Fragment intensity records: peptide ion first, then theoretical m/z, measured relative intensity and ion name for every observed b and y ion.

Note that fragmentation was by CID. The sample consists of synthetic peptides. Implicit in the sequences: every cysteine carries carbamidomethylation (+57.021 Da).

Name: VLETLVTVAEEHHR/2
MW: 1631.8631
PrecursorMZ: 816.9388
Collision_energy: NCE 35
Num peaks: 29
312.178 7 y2
342.202 2 b3
439.217 2 y7^2
443.250 7 b4
449.237 18 y3
489.741 1 y8^2
539.275 4 y9^2
556.334 13 b5
578.279 16 y4
595.817 10 y10^2
646.341 12 y11^2
655.403 8 b6
707.322 23 y5
710.863 24 y12^2
729.883 4 b13^2
756.450 7 b7
767.405 10 y13^2
778.359 64 y6
855.519 3 b8
877.427 30 y7
926.556 3 b9
978.475 100 y8
1055.598 2 b10
1077.544 63 y9
1184.641 3 b11
1190.628 13 y10
1291.675 5 y11
1321.700 12 b12
1458.759 11 b13

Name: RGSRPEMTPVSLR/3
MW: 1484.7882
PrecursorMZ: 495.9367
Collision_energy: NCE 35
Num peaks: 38
175.119 34 y1
188.121 1 y3^2
214.130 3 b2
229.135 18 b4^2
277.662 4 b5^2
286.182 24 y5^2
288.203 4 y2
301.162 4 b3
336.706 7 y6^2
342.183 51 b6^2
375.235 20 y3
402.226 5 y7^2
407.703 16 b7^2
457.263 11 b4
458.227 28 b8^2
466.747 4 y8^2
474.303 16 y4
506.753 3 b9^2
515.273 6 y9^2
554.316 4 b5
556.287 48 b10^2
571.356 100 y5
593.324 2 y10^2
599.803 64 b11^2
636.840 9 y11^2
656.346 83 b12^2
665.351 61 y12^2
672.404 39 y6
683.358 1 b6
803.444 28 y7
814.399 1 b7
915.447 1 b8
932.487 1 y8
1012.499 1 b9
1029.540 17 y9
1111.568 1 b10
1198.600 1 b11
1329.694 1 y12

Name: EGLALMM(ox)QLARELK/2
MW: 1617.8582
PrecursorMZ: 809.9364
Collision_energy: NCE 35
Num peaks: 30
260.197 20 y2
300.155 10 b3
371.193 27 b4
389.239 16 y3
429.264 4 y7^2
484.277 12 b5
545.341 45 y4
568.302 6 y9^2
615.820 53 b11^2
616.378 66 y5
624.844 10 y10^2
660.362 14 y11^2
680.342 100 b12^2
716.904 18 y12^2
729.462 26 y6
745.415 97 y13^2
762.352 10 b7
857.520 31 y7
890.411 7 b8
1003.495 19 b9
1004.556 42 y8
1074.532 12 b10
1135.596 47 y9
1230.633 22 b11
1248.680 11 y10
1319.717 4 y11
1359.676 71 b12
1432.802 2 y12
1472.760 53 b13
1489.823 5 y13

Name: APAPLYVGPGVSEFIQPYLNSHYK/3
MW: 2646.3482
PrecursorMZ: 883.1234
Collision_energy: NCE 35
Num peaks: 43
310.176 2 y2
337.187 1 b4
381.201 1 y6^2
447.235 2 y3
450.271 5 b5
462.732 1 y7^2
511.259 27 y8^2
534.267 4 y4
575.288 5 y9^2
613.334 15 b6
631.830 3 y10^2
648.310 8 y5
705.364 8 y11^2
712.403 40 b7
761.394 10 y6
769.424 13 b8
813.402 10 y13^2
862.936 10 y14^2
866.477 6 b9
891.446 1 y15^2
923.499 5 b10
924.457 6 y7
939.973 21 y16^2
968.484 63 y17^2
1018.018 25 y18^2
1021.510 100 y8
1022.567 79 b11
1099.549 17 y19^2
1109.599 3 b12
1149.569 23 y9
1156.092 4 y20^2
1169.597 2 b22^2
1204.618 47 y21^2
1238.642 21 b13
1251.129 2 b23^2
1262.653 8 y10
1288.663 1 y23^2
1385.710 14 b14
1409.721 3 y11
1498.794 10 b15
1538.764 1 y12
1625.796 1 y13
1626.853 9 b16

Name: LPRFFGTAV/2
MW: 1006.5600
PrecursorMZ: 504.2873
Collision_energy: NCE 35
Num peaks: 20
189.123 20 y2
211.144 1 b2
290.171 2 y3
331.195 1 b5^2
347.193 4 y4
359.705 1 b6^2
367.245 7 b3
399.219 1 y7^2
410.229 8 b7^2
445.748 100 b8^2
447.745 19 y8^2
494.261 4 y5
514.314 5 b4
641.329 3 y6
661.382 15 b5
718.404 10 b6
797.430 6 y7
819.451 48 b7
890.488 39 b8
894.483 6 y8

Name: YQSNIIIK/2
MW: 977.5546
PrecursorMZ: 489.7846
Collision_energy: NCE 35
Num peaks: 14
147.113 3 y1
260.197 10 y2
292.129 35 b2
344.224 1 y6^2
373.281 7 y3
379.161 2 b3
408.253 3 y7^2
493.204 1 b4
600.408 6 y5
606.288 3 b5
687.440 100 y6
719.372 6 b6
815.499 6 y7
832.456 3 b7

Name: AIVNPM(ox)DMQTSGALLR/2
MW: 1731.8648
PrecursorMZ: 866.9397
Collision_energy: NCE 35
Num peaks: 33
284.197 1 b3
288.203 6 y2
398.240 7 b4
401.287 9 y3
423.246 1 y8^2
472.324 4 y4
495.293 1 b5
529.346 12 y5
546.279 1 y10^2
616.378 15 y6
619.797 6 y11^2
642.328 4 b6
668.323 100 y12^2
717.425 23 y7
725.345 81 y13^2
757.355 8 b7
774.879 30 y14^2
831.421 2 y15^2
845.484 21 y8
888.395 7 b8
976.524 14 y9
1016.454 9 b9
1091.551 11 y10
1117.502 9 b10
1204.534 5 b11
1238.587 3 y11
1261.555 3 b12
1332.592 8 b13
1335.640 66 y12
1445.676 6 b14
1449.682 15 y13
1548.751 2 y14
1558.760 8 b15

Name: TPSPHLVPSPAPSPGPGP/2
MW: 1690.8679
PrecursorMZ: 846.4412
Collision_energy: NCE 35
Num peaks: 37
270.145 13 y3
327.166 3 y4
383.193 1 b4
424.219 80 y5
507.274 1 b10^2
511.251 3 y6
520.251 1 b5
591.319 2 b12^2
608.304 39 y7
633.336 12 b6
679.341 2 y8
683.362 1 b14^2
703.875 6 y15^2
711.872 4 b15^2
732.404 88 b7
747.391 17 y16^2
760.399 4 b16^2
776.394 19 y9
788.910 45 b17^2
795.917 2 y17^2
829.457 12 b8
863.426 3 y10
916.489 14 b9
960.479 100 y11
1013.541 1 b10
1059.547 17 y12
1084.579 63 b11
1172.631 2 y13
1181.631 3 b12
1268.663 73 b13
1309.690 1 y14
1365.716 1 b14
1406.743 2 y15
1422.738 15 b15
1493.775 1 y16
1519.790 1 b16
1576.812 1 b17

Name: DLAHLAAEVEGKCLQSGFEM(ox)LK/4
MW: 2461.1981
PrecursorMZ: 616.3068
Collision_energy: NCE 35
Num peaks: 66
204.120 1 y3^2
219.111 1 b4^2
229.118 5 b2
260.197 4 y2
268.641 1 y4^2
300.155 2 b3
311.171 2 b6^2
342.175 8 y5^2
346.690 3 b7^2
370.686 10 y6^2
407.232 6 y3
411.211 17 b8^2
412.219 3 b12^3
414.202 24 y7^2
437.214 3 b4
452.893 4 y11^3
460.745 66 b9^2
478.231 9 y8^2
503.257 29 b14^3
514.915 18 y13^3
525.267 72 b10^2
534.773 5 y9^2
536.275 31 y4
545.943 80 b15^3
547.937 38 y14^3
550.298 9 b5
553.777 7 b11^2
574.954 55 b16^3
590.952 6 y15^3
593.961 8 b17^3
621.336 4 b6
638.310 3 y17^3
642.984 6 b18^3
676.004 3 y18^3
678.836 7 y11^2
683.343 37 y5
685.998 7 b19^3
692.373 12 b7
697.840 55 b13^2
707.347 100 y12^2
740.365 49 y6
745.370 14 y20^3
754.382 59 b14^2
771.868 90 y13^2
772.705 29 b21^3
783.064 1 y21^3
818.412 44 b15^2
821.402 75 y14^2
821.415 75 b8
827.397 88 y7
861.928 9 b16^2
885.924 4 y15^2
890.438 19 b17^2
920.484 21 b9
921.442 9 y16^2
955.455 4 y8
963.973 3 b18^2
1013.503 2 y18^2
1028.494 3 b19^2
1049.526 4 b10
1068.539 1 y9
1102.012 3 b20^2
1106.548 1 b11
1117.551 1 y20^2
1158.554 1 b21^2
1228.570 1 y10

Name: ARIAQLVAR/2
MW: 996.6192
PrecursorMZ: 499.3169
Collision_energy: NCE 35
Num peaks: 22
175.119 40 y1
228.146 24 b2
246.156 13 y2
270.666 2 b5^2
293.687 1 y5^2
327.208 6 b6^2
329.206 1 y6^2
341.230 6 b3
345.224 17 y3
376.742 5 b7^2
385.748 7 y7^2
412.261 9 b8^2
412.267 9 b4
458.309 27 y4
463.798 10 y8^2
540.325 21 b5
586.367 34 y5
653.409 46 b6
657.404 82 y6
752.478 56 b7
770.488 100 y7
823.515 60 b8

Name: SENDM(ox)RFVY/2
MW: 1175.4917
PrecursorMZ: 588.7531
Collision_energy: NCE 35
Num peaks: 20
182.081 14 y1
217.082 5 b2
281.150 8 y2
331.125 2 b3
366.181 1 y5^2
375.148 1 b6^2
428.218 2 y3
446.152 4 b4
448.682 13 b7^2
480.716 27 y7^2
498.216 100 b8^2
545.237 2 y8^2
584.319 1 y4
593.187 1 b5
731.354 5 y5
749.288 5 b6
846.381 4 y6
896.357 17 b7
960.424 11 y7
995.425 42 b8

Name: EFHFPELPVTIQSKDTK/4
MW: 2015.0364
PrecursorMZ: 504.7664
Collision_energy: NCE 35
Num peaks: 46
147.113 1 y1
182.097 1 y3^2
248.160 9 y2
277.118 1 b2
289.661 1 y5^2
307.506 1 y8^3
329.653 1 b5^2
340.529 1 y9^3
353.690 1 y6^2
363.187 1 y3
372.880 100 y10^3
394.174 1 b6^2
410.232 1 y7^2
410.575 5 y11^3
414.177 1 b3
450.716 10 b7^2
453.589 1 y12^3
460.756 4 y8^2
499.243 1 b8^2
510.290 1 y9^2
534.963 1 y14^3
548.777 1 b9^2
558.817 100 y10^2
561.246 1 b4
578.314 2 y5
580.649 1 y15^3
590.302 7 b15^3
599.301 1 b10^2
615.359 5 y11^2
629.672 1 y16^3
655.843 1 b11^2
658.298 1 b5
679.880 1 y12^2
706.373 1 y6
719.872 1 b12^2
728.406 1 y13^2
763.388 1 b13^2
787.341 2 b6
819.457 1 y7
827.435 1 b14^2
870.470 2 y15^2
884.949 1 b15^2
900.425 5 b7
920.505 1 y8
1019.573 1 y9
1096.546 1 b9